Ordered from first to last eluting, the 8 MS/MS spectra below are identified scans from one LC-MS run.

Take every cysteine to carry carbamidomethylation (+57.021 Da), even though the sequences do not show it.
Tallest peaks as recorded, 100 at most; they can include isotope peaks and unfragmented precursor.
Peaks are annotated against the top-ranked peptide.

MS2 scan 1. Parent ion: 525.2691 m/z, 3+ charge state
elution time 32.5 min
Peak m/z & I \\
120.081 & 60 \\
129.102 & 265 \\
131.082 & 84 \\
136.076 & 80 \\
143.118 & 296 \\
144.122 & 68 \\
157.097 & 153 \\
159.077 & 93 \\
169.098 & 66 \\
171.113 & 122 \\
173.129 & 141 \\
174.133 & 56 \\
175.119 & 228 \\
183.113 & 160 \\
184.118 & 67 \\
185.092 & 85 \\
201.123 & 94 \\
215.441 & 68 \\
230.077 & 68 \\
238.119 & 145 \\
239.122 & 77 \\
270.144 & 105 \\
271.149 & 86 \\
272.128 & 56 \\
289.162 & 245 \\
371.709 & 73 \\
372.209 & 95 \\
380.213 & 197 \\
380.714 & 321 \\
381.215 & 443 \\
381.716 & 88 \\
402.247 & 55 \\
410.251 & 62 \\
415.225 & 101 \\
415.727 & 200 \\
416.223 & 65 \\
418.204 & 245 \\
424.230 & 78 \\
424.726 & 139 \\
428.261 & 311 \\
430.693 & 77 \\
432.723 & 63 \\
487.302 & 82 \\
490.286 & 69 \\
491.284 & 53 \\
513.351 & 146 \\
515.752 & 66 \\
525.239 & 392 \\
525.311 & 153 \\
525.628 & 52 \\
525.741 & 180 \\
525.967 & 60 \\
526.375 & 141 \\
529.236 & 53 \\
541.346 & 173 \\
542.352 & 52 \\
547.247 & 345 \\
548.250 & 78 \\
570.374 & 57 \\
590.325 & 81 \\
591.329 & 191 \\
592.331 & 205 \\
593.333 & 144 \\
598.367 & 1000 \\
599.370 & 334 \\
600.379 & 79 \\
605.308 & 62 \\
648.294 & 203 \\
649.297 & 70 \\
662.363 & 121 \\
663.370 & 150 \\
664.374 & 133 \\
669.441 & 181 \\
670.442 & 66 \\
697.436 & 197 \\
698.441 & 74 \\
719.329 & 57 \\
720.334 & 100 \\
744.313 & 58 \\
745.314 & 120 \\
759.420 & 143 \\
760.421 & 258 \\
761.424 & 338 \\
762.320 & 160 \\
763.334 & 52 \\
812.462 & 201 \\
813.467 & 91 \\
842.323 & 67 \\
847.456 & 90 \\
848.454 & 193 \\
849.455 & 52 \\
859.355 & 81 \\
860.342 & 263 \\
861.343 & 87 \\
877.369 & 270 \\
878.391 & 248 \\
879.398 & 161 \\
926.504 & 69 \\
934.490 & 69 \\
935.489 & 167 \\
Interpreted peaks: y1 = 175.12; y2 = 289.16; b4-H2O = 410.25; y3 = 418.20; b4 = 428.26; a5 = 513.35; y4-H2O = 529.24; b5 = 541.35; b5 M+1 = 542.35; y4 = 547.25; y4 M+1 = 548.25; a6 = 570.37; b6 = 598.37; b6 M+1 = 599.37; b6 M+2 = 600.38; y5 = 648.29; y5 M+1 = 649.30; a7 = 669.44; a7 M+1 = 670.44; b7 = 697.44; b7 M+1 = 698.44; y6-NH3 = 745.31; b8 = 812.46; b8 M+1 = 813.47; y7-H2O = 859.36; y7-NH3 = 860.34; y7-NH3 M+1 = 861.34; y7 = 877.37; b9 = 926.50
Top candidate: RLASIGVDNTEENR
Conf.: 0.99
Explained intensity: 37%
Source protein: Fructose-bisphosphate aldolase (FBA1, D7FNZ9)
Residues: 77-90
Organism: Ectocarpus siliculosus

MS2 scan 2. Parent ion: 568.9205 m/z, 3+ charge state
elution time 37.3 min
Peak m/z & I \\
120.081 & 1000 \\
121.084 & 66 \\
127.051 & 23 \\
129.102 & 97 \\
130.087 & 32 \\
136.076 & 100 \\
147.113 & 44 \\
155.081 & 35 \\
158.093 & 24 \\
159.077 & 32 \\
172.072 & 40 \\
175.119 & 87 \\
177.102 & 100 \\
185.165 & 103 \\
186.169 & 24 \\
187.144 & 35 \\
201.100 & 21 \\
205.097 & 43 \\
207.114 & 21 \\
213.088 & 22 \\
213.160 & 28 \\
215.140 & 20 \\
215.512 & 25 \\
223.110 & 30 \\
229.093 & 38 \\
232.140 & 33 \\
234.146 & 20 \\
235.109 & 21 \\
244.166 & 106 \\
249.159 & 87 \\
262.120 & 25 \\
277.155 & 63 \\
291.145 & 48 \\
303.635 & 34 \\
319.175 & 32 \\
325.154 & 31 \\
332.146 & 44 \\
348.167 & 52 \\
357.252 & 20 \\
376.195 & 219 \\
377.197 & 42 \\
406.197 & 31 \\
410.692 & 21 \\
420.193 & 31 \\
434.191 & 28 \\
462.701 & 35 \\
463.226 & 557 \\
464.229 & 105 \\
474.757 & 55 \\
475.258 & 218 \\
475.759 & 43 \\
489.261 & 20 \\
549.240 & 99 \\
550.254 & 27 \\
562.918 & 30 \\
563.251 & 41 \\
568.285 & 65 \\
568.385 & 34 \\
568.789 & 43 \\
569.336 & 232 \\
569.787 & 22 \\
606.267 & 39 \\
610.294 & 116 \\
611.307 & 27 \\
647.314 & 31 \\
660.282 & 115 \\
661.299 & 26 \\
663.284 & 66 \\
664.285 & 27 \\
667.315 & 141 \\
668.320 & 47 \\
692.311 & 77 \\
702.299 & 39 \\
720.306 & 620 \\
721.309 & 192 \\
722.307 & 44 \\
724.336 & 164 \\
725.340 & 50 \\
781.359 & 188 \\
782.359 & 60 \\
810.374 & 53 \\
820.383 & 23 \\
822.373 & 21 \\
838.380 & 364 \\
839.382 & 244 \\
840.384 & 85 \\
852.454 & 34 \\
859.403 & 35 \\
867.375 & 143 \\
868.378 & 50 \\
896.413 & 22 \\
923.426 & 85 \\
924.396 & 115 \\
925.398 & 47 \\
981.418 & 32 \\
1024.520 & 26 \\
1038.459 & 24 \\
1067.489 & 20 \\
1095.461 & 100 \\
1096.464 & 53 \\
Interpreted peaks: imm F = 120.08; imm F M+1 = 121.08; imm Y = 136.08; y1-NH3 = 158.09; GGG internal = 172.07; y1 = 175.12; GF-CO internal = 177.10; GF internal = 205.10; FS-CO internal = 207.11; y5-H2O 2+ = 223.11; GGGG internal = 229.09; y2 = 232.14; FS internal = 235.11; GGF internal = 262.12; b6 2+ = 303.64; y3 = 319.18; y7-H2O 2+ = 325.15; b7 2+ = 332.15; y4 = 376.20; y4 M+1 = 377.20; y10-H2O 2+ = 410.69; b9 2+ = 434.19; b10 2+ = 462.70; y5 = 463.23; y5 M+1 = 464.23; b5 = 549.24; y13 2+ = 550.25; prec-H2O 3+ = 562.92; prec-NH3 3+ = 563.25; b6 = 606.27; y6 = 610.29; b7 = 663.28; b7 M+1 = 664.29; y7 = 667.32; y7 M+1 = 668.32; a8 = 692.31; b8-H2O = 702.30; b8 = 720.31; b8 M+1 = 721.31; b8 M+2 = 722.31; y8 = 724.34; y8 M+1 = 725.34; y9 = 781.36; y9 M+1 = 782.36; y10 = 838.38; a9 = 839.38; a9 M+1 = 840.38; b9 = 867.38; b9 M+1 = 868.38; b10 = 924.40; b10 M+1 = 925.40; b11 = 981.42; b13 = 1095.46; b13 M+1 = 1096.46
Top candidate: RGYGDGGGFGGGGFSGSGR
Conf.: 0.99
Explained intensity: 73%
Source protein: Eukaryotic initiation factor 4B (EIF4B, D7FML6)
Residues: 225-243
Organism: Ectocarpus siliculosus

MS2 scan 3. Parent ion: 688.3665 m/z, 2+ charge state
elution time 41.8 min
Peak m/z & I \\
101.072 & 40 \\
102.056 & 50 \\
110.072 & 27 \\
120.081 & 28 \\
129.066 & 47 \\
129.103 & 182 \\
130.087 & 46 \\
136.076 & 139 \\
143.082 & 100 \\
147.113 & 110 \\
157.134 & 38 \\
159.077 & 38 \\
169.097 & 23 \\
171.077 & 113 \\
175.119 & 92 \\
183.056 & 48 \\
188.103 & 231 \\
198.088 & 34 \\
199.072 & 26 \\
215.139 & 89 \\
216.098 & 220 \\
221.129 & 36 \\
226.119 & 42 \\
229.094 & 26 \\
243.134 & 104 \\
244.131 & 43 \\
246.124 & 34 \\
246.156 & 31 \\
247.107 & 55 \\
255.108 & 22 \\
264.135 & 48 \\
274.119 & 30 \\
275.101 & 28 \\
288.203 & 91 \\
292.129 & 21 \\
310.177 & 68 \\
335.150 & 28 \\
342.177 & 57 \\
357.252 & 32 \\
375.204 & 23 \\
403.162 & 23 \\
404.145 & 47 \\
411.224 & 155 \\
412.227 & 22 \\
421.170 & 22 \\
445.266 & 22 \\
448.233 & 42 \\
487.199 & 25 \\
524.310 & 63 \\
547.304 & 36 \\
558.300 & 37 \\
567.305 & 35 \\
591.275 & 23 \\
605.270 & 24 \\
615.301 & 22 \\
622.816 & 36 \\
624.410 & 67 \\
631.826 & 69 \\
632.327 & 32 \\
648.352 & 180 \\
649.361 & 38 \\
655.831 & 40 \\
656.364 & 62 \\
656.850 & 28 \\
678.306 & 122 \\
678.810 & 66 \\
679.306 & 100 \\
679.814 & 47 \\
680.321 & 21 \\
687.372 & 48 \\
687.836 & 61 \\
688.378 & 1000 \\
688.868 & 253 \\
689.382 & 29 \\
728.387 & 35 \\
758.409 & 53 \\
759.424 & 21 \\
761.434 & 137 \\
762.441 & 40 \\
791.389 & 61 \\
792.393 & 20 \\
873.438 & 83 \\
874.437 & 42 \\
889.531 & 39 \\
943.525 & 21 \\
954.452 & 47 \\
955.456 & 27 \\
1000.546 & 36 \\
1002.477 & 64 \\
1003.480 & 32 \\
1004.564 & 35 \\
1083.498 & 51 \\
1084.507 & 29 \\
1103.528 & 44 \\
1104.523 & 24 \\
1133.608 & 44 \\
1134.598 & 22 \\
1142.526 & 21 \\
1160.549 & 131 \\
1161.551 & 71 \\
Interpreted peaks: imm E = 102.06; y1 = 175.12; a2 = 215.14; b2 = 243.13; y2 = 335.15; y7 2+ = 445.27; y3 = 448.23; b4 = 487.20; y4 = 547.30; y9-H2O 2+ = 558.30; y9 2+ = 567.31; b5 = 615.30; y10-H2O 2+ = 622.82; y10 2+ = 631.83; y10 2+ M+1 = 632.33; y5 = 648.35; y5 M+1 = 649.36; b6 = 728.39; y6 = 761.43; y6 M+1 = 762.44; y7 = 889.53; y8 = 1004.56; y9 = 1133.61
Top candidate: IEEDKITVICR
Conf.: 0.99
Explained intensity: 19%
Source protein: Uncharacterized protein (Esi_0062_0090, D8LR53)
Residues: 123-133
Organism: Ectocarpus siliculosus
Likely interfering peptide: QYEYISTDEAR (2+, m/z 687.81): y2 = 246.16; b2 = 292.13; b3 = 421.17; y5 = 591.28; y6 = 678.31; y7 = 791.39; y8 = 954.45; y9 = 1083.50

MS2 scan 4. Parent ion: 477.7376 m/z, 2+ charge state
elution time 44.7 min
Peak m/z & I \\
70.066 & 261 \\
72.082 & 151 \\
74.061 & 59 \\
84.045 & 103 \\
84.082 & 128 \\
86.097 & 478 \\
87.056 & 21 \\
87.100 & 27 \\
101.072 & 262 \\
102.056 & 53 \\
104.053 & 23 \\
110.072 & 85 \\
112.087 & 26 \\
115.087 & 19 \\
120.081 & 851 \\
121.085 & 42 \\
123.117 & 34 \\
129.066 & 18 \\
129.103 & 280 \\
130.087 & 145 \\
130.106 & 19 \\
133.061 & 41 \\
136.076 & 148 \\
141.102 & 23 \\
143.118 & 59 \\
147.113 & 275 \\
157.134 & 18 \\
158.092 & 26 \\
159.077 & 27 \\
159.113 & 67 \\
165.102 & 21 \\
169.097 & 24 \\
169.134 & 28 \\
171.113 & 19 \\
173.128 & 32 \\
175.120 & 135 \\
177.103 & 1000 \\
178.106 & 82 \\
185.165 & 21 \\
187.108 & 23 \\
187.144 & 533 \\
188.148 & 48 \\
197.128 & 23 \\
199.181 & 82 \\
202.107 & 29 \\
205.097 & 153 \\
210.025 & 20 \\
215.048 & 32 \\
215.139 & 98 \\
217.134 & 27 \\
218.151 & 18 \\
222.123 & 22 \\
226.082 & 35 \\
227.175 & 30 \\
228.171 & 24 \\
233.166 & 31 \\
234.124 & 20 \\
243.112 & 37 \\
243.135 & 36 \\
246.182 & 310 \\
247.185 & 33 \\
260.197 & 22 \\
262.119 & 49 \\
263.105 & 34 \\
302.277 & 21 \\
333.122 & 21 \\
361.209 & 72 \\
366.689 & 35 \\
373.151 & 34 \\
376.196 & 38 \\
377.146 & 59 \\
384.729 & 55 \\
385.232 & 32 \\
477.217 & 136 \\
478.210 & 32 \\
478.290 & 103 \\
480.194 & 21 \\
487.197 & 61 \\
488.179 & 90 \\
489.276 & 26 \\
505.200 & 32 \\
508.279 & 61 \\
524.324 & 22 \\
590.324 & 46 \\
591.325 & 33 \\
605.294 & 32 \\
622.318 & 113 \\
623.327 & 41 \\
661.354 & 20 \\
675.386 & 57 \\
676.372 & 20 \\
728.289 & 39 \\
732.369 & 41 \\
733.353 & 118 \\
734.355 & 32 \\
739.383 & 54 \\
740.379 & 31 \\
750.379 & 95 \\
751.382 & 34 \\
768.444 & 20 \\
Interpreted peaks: imm V = 72.08; imm Q-NH3 = 84.05; imm K-NH3 = 84.08; imm N = 87.06; imm Q = 101.07; imm F = 120.08; imm F M+1 = 121.09; y1-H2O = 129.10; y1-NH3 = 130.09; y1-H2O M+1 = 130.11; y1 = 147.11; a2 = 177.10; a2 M+1 = 178.11; b2 = 205.10; y2-H2O = 228.17; NF-CO internal = 234.12; y2 = 246.18; y2 M+1 = 247.19; NF internal = 262.12; FD internal = 263.11; y3 = 361.21; y6-H2O 2+ = 366.69; NFD internal = 377.15; y4 = 508.28; y5-NH3 = 605.29; y5 = 622.32; y5 M+1 = 623.33; y6-H2O = 732.37; y6-NH3 = 733.35; y6-NH3 M+1 = 734.36; y6 = 750.38; y6 M+1 = 751.38
Top candidate: GFQNFDVK
Conf.: 0.99
Explained intensity: 54%
Source protein: Plastid lipid-associated protein/fibrillin conserved domain-containing protein (Esi_0026_0121, D8LJM8)
Residues: 155-162
Organism: Ectocarpus siliculosus

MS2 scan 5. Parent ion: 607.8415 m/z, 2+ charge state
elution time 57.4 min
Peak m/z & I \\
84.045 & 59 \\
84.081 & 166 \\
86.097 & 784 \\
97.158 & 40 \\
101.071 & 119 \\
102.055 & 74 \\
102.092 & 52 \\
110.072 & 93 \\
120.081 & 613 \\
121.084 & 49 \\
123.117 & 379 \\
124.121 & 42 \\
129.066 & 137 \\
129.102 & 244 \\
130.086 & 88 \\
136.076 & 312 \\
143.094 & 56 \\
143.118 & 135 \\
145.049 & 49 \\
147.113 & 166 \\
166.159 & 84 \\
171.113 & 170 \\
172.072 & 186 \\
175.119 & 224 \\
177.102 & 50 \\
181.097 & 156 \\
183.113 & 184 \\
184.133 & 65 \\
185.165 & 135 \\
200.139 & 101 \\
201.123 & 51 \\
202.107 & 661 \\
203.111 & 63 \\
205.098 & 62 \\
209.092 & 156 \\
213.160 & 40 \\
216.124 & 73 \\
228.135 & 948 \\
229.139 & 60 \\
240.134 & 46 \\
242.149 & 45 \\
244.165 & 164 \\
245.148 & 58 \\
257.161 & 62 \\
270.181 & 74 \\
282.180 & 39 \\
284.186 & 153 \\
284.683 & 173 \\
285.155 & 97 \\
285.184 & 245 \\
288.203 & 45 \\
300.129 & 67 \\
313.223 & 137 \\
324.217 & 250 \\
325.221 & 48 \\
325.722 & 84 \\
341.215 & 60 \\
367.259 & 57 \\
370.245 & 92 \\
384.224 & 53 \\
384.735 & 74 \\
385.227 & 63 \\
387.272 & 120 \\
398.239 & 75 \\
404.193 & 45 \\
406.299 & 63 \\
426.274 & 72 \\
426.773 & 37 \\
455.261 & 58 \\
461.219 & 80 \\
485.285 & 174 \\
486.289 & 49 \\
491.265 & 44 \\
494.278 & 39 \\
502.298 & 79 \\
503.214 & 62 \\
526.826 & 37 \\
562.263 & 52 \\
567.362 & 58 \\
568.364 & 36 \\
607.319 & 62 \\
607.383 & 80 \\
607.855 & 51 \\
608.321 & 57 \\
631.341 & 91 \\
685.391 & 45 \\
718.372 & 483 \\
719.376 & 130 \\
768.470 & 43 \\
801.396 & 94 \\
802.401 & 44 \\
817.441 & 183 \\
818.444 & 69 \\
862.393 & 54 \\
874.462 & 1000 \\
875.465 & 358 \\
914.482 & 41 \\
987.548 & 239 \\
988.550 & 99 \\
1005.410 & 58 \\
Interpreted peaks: imm E-H2O = 84.05; imm L/I = 86.10; a2 = 101.07; imm E = 102.06; b2 = 129.07; y1 = 175.12; a3 = 200.14; b3 = 228.14; b3 M+1 = 229.14; GVI internal = 270.18; y2 = 288.20; a4 = 313.22; b4 = 341.22; y3-NH3 = 370.25; y3 = 387.27; b5 = 398.24; y9 2+ = 494.28; y4 = 502.30; y5 = 631.34; y6 = 718.37; y6 M+1 = 719.38; y7 = 817.44; y7 M+1 = 818.44; y8 = 874.46; y8 M+1 = 875.47; y9 = 987.55; y9 M+1 = 988.55
Top candidate: AGVIGVSEDVIR
Conf.: 0.99
Explained intensity: 43%
Source protein: alkaline phosphatase (Esi_0002_0097, D7FQ12)
Residues: 120-131
Organism: Ectocarpus siliculosus

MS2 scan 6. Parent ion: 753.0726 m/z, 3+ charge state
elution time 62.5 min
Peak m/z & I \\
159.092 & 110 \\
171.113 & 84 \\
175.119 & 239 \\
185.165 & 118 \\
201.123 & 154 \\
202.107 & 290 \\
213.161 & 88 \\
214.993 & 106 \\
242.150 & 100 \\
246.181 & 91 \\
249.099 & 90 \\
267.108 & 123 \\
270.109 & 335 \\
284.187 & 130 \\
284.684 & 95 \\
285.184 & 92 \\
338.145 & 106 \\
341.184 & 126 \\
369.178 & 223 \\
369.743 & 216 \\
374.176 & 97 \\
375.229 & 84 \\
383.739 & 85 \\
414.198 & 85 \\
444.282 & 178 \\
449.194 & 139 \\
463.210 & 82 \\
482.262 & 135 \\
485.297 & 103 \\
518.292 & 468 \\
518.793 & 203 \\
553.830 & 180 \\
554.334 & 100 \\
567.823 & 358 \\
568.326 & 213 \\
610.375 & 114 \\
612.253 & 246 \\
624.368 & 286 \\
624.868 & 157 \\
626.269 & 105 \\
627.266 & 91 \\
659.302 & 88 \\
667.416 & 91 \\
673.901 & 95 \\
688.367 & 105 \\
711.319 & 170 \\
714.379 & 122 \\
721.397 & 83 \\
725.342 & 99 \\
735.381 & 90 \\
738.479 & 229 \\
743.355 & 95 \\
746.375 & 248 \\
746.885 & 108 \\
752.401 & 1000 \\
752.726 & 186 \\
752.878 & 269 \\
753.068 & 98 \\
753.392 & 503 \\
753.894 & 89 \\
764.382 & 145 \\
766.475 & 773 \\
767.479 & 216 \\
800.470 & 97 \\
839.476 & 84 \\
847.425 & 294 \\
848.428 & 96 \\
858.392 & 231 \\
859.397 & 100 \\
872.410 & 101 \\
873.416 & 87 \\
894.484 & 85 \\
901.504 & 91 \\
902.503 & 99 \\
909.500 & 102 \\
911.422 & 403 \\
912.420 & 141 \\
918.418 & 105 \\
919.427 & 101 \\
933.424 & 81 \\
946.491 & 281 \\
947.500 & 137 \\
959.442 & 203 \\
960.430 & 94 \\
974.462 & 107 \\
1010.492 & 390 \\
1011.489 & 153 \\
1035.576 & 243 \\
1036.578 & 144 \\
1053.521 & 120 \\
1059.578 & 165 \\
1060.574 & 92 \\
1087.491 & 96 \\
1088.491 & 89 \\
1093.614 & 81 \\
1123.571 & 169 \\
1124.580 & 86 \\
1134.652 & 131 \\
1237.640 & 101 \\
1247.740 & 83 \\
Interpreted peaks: imm W = 159.09; y2 = 246.18; PGD internal = 270.11; VPGD internal = 369.18; b6-NH3 2+ = 375.23; b6 2+ = 383.74; PGDVL internal = 482.26; b9 2+ = 518.29; b9 2+ M+1 = 518.79; b10 2+ = 567.82; b10 2+ M+1 = 568.33; b11 2+ = 624.37; b11 2+ M+1 = 624.87; b12 2+ = 673.90; y13-CH4SO 2+ = 714.38; a6 = 738.48; y13 2+ = 746.38; y6 = 764.38; b6 = 766.48; b6 M+1 = 767.48; y7-CH4SO = 847.43; y7-CH4SO M+1 = 848.43; y7 = 911.42; y7 M+1 = 912.42; y8-CH4SO = 946.49; y8-CH4SO M+1 = 947.50; y8 = 1010.49; y8 M+1 = 1011.49; b9 = 1035.58; b9 M+1 = 1036.58; y9-CH4SO = 1059.58; y9-CH4SO M+1 = 1060.57; y9 = 1123.57; y9 M+1 = 1124.58; b10 = 1134.65; b11 = 1247.74
Top candidate: WRKPVVPGDVLVM(+15.99)EM(+15.99)ELVK
Conf.: 0.90
Explained intensity: 46%
Source protein: Beta-hydroxyacyl-ACP dehydratase (Esi_0309_0028, D7FWP0)
Residues: 179-197
Organism: Ectocarpus siliculosus

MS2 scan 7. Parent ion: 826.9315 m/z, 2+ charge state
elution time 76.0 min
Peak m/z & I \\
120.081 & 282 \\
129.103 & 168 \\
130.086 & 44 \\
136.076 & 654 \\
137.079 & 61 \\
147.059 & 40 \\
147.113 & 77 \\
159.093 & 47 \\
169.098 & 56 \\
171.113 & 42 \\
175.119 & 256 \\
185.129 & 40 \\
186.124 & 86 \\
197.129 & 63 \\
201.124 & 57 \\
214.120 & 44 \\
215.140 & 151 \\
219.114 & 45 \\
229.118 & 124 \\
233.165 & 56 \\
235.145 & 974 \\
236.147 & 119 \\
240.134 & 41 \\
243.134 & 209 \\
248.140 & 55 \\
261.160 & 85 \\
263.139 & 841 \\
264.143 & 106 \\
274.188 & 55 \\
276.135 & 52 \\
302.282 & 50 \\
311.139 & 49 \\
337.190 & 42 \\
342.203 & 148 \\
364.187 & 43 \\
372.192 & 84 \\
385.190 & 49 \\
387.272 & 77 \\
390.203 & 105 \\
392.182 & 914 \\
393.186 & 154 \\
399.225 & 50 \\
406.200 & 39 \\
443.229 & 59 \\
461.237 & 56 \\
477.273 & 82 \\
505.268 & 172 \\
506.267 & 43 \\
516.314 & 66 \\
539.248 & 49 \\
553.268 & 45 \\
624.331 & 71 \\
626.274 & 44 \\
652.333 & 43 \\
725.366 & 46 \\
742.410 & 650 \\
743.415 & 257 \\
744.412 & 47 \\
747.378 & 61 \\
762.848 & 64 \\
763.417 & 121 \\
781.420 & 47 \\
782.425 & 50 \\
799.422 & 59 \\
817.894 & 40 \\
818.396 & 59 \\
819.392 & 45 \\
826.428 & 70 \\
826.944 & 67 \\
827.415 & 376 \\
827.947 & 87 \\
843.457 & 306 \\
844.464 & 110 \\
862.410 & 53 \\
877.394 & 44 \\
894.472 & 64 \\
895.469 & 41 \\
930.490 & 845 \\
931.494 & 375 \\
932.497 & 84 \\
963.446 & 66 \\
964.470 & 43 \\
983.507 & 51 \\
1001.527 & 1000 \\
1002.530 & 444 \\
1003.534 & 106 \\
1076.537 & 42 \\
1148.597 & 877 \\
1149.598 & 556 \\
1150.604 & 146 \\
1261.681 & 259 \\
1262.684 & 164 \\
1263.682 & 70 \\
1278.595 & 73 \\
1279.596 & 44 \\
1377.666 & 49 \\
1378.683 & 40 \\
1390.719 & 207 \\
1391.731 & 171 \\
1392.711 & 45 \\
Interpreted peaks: imm F = 120.08; imm Y = 136.08; imm Y M+1 = 137.08; y1 = 175.12; VE-CO internal = 201.12; EL-CO internal = 215.14; FA internal = 219.11; VE internal = 229.12; LF-CO internal = 233.17; a2 = 235.15; a2 M+1 = 236.15; EL internal = 243.13; LF internal = 261.16; b2 = 263.14; b2 M+1 = 264.14; y2 = 274.19; VEL internal = 342.20; a3 = 364.19; ELF-H2O internal = 372.19; y3 = 387.27; ELF internal = 390.20; b3 = 392.18; b3 M+1 = 393.19; ELFA internal = 461.24; a4 = 477.27; b4 = 505.27; b4 M+1 = 506.27; y4 = 516.31; b5 = 652.33; y6 = 742.41; y6 M+1 = 743.42; y6 M+2 = 744.41; y7 = 843.46; y7 M+1 = 844.46; y8 = 930.49; y8 M+1 = 931.49; y8 M+2 = 932.50; y9 = 1001.53; y9 M+1 = 1002.53; y9 M+2 = 1003.53; y10 = 1148.60; y10 M+1 = 1149.60; y10 M+2 = 1150.60; y11 = 1261.68; y11 M+1 = 1262.68; y11 M+2 = 1263.68; y12 = 1390.72; y12 M+1 = 1391.73
Top candidate: YVELFASTPEEIVR
Conf.: 0.99
Explained intensity: 80%
Source protein: Heterogeneous nuclear ribonucleoprotein, putative (Esi_0004_0283, D8LML1)
Residues: 287-300
Organism: Ectocarpus siliculosus

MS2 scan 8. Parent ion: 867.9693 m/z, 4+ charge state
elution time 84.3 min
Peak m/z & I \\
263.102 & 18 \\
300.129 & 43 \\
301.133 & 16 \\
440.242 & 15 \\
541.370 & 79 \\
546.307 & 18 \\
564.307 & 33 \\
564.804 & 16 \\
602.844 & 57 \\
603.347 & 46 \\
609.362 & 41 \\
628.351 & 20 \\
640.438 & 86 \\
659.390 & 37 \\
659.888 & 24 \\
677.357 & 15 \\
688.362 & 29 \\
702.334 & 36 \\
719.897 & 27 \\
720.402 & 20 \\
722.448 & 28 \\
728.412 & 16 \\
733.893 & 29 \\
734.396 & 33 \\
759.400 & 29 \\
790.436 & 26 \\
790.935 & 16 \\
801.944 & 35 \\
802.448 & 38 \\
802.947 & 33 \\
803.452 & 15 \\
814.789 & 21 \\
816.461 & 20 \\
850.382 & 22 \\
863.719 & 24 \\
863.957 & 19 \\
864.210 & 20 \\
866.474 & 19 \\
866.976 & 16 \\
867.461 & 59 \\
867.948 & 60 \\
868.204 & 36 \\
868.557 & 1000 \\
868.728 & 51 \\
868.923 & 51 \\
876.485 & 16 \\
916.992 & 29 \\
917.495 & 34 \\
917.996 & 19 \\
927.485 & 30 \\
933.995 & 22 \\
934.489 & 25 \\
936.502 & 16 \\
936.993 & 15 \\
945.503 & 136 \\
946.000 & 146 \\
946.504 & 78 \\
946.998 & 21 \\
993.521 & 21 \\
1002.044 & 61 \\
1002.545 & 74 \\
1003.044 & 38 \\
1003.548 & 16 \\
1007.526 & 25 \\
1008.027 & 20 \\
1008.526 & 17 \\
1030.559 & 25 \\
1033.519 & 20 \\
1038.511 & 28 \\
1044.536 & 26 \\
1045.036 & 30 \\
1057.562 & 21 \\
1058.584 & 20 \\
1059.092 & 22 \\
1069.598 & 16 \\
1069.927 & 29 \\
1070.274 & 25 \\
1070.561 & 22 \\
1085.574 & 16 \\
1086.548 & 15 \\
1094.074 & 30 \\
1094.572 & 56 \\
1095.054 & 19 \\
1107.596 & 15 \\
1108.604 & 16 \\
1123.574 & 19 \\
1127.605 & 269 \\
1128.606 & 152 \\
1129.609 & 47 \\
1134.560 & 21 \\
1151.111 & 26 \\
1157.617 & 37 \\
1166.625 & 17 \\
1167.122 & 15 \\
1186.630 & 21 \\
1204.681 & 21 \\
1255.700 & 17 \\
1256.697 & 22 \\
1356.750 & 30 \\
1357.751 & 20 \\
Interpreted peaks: b2 = 263.10; PWR internal = 440.24; b14 3+ = 546.31; y11 2+ = 564.31; y12 2+ = 628.35; b11 2+ = 677.36; y6 = 688.36; b5 = 702.33; y14-NH3 2+ = 719.90; y14-NH3 2+ M+1 = 720.40; y14 2+ = 728.41; b12 2+ = 733.89; b12 2+ M+1 = 734.40; y7 = 759.40; b13 2+ = 790.44; b13 2+ M+1 = 790.94; y15 2+ = 801.94; y29 4+ = 802.45; prec-NH3 4+ = 863.72; y17 2+ = 916.99; y17 2+ M+1 = 917.50; y17 2+ M+2 = 918.00; b7 = 927.49; b16 2+ = 934.00; b16 2+ M+1 = 934.49; y18-H2O 2+ = 936.50; y18 2+ = 945.50; y18 2+ M+1 = 946.00; y18 2+ M+2 = 946.50; y18 2+ M+3 = 947.00; y19-NH3 2+ = 993.52; y19 2+ = 1002.04; y19 2+ M+1 = 1002.55; y19 2+ M+2 = 1003.04; y19 2+ M+3 = 1003.55; b17 2+ = 1007.53; b17 2+ M+1 = 1008.03; b17 2+ M+2 = 1008.53; y10 = 1030.56; y20 2+ = 1058.58; y20 2+ M+1 = 1059.09; y29 3+ = 1069.60; y29 3+ M+1 = 1069.93; b19 2+ = 1107.60; y11 = 1127.61; y11 M+1 = 1128.61; y11 M+2 = 1129.61; y22-H2O 2+ = 1157.62; y22 2+ = 1166.63; y22 2+ M+1 = 1167.12; y12 = 1255.70; y12 M+1 = 1256.70; y13 = 1356.75; y13 M+1 = 1357.75
Top candidate: DFPWRPKPLSELIGTEFVTKPGTLAGEEVVR
Conf.: 0.99
Explained intensity: 46%
Source protein: Thioredoxin domain-containing protein (Esi_0010_0091, D8LC01)
Residues: 138-168
Organism: Ectocarpus siliculosus

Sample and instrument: The specimen is from Ectocarpus siliculosus. Experimental condition: strain: Ec32; material: histones from isolated nuclei; extract: acid-extracted histones, SDS-PAGE gel band, protease digest. Proteins were proteolysed with trypsin. Fragment spectra were generated by HCD and measured on Q Exactive HF-X.